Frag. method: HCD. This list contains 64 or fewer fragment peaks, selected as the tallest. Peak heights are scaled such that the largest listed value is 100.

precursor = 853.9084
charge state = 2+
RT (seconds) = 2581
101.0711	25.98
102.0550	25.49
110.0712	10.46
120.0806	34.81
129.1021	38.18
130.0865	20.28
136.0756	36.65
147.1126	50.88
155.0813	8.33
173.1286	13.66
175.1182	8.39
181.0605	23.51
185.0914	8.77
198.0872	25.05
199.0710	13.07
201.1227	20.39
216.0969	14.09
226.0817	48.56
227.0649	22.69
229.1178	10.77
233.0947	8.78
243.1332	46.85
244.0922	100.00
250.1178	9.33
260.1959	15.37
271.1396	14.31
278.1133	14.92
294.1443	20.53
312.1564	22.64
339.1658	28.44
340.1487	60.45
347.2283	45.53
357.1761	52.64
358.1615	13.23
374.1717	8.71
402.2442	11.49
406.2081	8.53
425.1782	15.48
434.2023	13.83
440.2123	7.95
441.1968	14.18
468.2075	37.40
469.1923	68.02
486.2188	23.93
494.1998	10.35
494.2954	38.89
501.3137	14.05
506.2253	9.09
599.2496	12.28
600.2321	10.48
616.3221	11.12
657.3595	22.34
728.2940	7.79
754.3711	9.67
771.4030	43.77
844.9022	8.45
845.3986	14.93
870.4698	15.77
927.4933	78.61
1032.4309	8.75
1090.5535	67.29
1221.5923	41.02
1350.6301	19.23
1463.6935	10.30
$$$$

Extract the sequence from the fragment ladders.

Precursor m/z 853.9084 at 2+ works out to 1705.802 Da neutral mass.

y series (read from the C-terminus; start 19.018, water plus a proton):
y1 147.1126: +128.0948 = K
y2 260.1959: +113.0833 = L/I
y3 347.2283: +87.0324 = S
y4 494.2954: +147.0671 = F
y5 657.3595: +163.0641 = Y
y6 771.4030: +114.0435 = N
y7 870.4698: +99.0668 = V
y8 927.4933: +57.0235 = G
y9 1090.5535: +163.0602 = Y
y10 1221.5923: +131.0388 = M
y11 1350.6301: +129.0378 = E
From the last y ion to the intact peptide (MH+): 356.18 = a gap (residues unknown)

b series, read from the N-terminus, starting from a proton (1.007):
b2 244.0922: +243.0849 = perhaps D + Q, or E + N, or G + W (order unknown)
b3 357.1761: +113.0839 = L/I
b4 486.2188: +129.0427 = E

The steps fix <243.0849>LEMYGVNYFSLK, where a mass stands for residues that they leave open. Any L could be I.

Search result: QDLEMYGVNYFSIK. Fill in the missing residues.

243.0849: QD, 243.086 by calculation
The whole peptide comes to 1705.802 Da, against 1705.802 measured.

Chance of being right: 99%
Identified fragments:
* 147.1126 = y1 +K
* 260.1959 = y2 +I
* 347.2283 = y3 +S
* 494.2954 = y4 +F
* 657.3595 = y5 +Y
* 771.4030 = y6 +N
* 870.4698 = y7 +V
* 927.4933 = y8 +G
* 1090.5535 = y9 +Y
* 1221.5923 = y10 +M
* 1350.6301 = y11 +E
* 244.0922 = b2 +QD
* 357.1761 = b3 +L
* 486.2188 = b4 +E
* 129.1021 = y1-H2O
* 130.0865 = y1-NH3
* 754.3711 = y6-NH3
* 226.0817 = b2-H2O
* 227.0649 = b2-NH3
* 339.1658 = b3-H2O
* 340.1487 = b3-NH3
* 468.2075 = b4-H2O
* 469.1923 = b4-NH3
* 599.2496 = b5-H2O
* 600.2321 = b5-NH3
* 101.0711 = a1
* 216.0969 = a2
* 844.9022 = p-H2O²⁺
* 845.3986 = p-NH3²⁺
* 173.1286 = int(SI-CO)
* 201.1227 = int(SI)
* 229.1178 = int(DL)
* 243.1332 = int(LE)
* 250.1178 = int(NY-CO)
* 271.1396 = int(GVN)
* 278.1133 = int(NY)
* 358.1615 = int(DLE)
* 374.1717 = int(LEM)
* 425.1782 = int(NYF)
* 434.2023 = int(YGVN)
* 102.0550 = imm. E
* 120.0806 = imm. F
* 136.0756 = imm. Y